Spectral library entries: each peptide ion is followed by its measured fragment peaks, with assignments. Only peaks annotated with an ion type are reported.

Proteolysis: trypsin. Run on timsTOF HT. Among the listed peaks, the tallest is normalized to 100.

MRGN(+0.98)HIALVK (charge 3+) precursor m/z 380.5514
328.148 [6] [b_3-NH3]
382.180 [5] [b_7-H2O²⁺]
430.309 [6] [y_4]
460.194 [47] [b_4]
569.262 [24] [a_5]
579.241 [9] [b_5-H2O]
597.256 [100] [b_5]
710.345 [10] [b_6]
781.375 [20] [b_7]
894.453 [7] [b_8]
ID confidence: very likely